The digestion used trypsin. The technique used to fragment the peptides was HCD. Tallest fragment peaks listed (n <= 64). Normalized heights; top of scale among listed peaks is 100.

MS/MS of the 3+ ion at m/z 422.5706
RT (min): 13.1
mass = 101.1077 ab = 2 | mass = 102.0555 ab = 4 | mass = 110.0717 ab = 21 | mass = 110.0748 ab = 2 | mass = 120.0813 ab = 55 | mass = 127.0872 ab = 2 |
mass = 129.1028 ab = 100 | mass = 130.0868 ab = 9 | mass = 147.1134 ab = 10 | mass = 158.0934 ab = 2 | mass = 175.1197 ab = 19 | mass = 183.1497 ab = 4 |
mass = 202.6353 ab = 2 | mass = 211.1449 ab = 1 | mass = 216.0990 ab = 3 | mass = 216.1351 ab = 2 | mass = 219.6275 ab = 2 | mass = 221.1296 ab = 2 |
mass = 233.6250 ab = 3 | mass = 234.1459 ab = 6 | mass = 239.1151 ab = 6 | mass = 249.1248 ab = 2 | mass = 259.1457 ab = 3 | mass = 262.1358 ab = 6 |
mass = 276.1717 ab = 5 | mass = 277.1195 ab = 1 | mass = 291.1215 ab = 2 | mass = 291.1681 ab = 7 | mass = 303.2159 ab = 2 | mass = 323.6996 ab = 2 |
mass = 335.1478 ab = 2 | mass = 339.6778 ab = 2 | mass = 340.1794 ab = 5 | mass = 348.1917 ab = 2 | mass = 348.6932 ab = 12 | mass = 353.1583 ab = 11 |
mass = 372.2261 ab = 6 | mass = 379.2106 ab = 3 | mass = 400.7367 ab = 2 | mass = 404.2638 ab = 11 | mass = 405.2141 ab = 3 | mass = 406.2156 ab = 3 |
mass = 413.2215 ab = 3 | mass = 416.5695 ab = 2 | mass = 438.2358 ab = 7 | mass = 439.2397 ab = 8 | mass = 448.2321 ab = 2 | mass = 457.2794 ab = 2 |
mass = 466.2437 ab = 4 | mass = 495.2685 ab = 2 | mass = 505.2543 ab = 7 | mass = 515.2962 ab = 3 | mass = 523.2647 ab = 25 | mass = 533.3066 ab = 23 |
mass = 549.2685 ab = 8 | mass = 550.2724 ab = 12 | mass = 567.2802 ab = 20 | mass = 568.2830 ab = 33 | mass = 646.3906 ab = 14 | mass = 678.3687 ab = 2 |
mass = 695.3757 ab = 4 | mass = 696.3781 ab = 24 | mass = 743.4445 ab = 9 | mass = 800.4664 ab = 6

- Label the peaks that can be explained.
  523.2647 (b5), 533.3066 (y4), 110.0717 (immonium H), 175.1197 (y1), 646.3906 (y5), 353.1583 (b3), 404.2638 (y3), 743.4445 (y6), 505.2543 (b5-H2O), 262.1358 (b5²⁺), 372.2261 (y6²⁺), 800.4664 (y7), 239.1151 (b2), 102.0555 (immonium E), 466.2437 (b4), 233.6250 (b4²⁺), 515.2962 (y4-H2O), 202.6353 (y3²⁺), 335.1478 (b3-H2O), 400.7367 (y7²⁺), 495.2685 (a5), 416.5695 (prec-H2O³⁺), 448.2321 (b4-H2O), 323.6996 (y5²⁺), 303.2159 (y2), 101.1077 (immonium K), 158.0934 (y1-NH3), 457.2794 (y8²⁺)

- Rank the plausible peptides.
  HTNLGPLETKR - almost certain, 99%